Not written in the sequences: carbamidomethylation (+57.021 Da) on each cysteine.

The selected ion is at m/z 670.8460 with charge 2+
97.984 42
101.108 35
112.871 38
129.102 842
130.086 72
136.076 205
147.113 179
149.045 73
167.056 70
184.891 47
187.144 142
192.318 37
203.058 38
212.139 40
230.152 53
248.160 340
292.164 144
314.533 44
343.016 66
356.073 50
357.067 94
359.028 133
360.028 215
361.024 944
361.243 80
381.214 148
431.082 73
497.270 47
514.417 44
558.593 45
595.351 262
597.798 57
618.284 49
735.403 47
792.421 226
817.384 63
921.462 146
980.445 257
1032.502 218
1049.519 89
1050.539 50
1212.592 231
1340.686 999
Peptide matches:
1) KYQEGPNYITK 0.99
Neutral mass: 1339.677 Da
Annotated peaks:
97.984 42 ?
101.108 35 a1
112.871 38 ?
129.102 842 y1-H2O
130.086 72 y1-NH3
136.076 205 Imm-Y
147.113 179 y1
149.045 73 ?
167.056 70 ?
184.891 47 ?
187.144 142 ?
192.318 37 ?
203.058 38 ?
212.139 40 ?
230.152 53 y2-H2O
248.160 340 y2
292.164 144 b2
314.533 44 ?
343.016 66 ?
356.073 50 ?
357.067 94 ?
359.028 133 ?
360.028 215 ?
361.024 944 ?
361.243 80 y3
381.214 148 ?
431.082 73 ?
497.270 47 ?
514.417 44 ?
558.593 45 ?
595.351 262 ?
597.798 57 b10^2+
618.284 49 ?
735.403 47 y6
792.421 226 y7
817.384 63 b7
921.462 146 y8
980.445 257 b8
1032.502 218 y9-NH3
1049.519 89 y9
1050.539 50 ?
1212.592 231 y10
1340.686 999 p

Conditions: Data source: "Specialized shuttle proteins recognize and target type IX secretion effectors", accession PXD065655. Taxonomy: Flavobacterium johnsoniae. Experimental condition: strain: CJ1827 (streptomycin-resistant derivative of ATCC 17061); material: cell lysate; medium: Casitone Yeast Extract (CYE); extract: anti-GFP co-immunoprecipitation after DSSO cross-linking. The digesting enzyme was trypsin. Instrument | Q Exactive Plus. Fragment peaks have been charge-reduced to 1+ wherever their charge could be determined.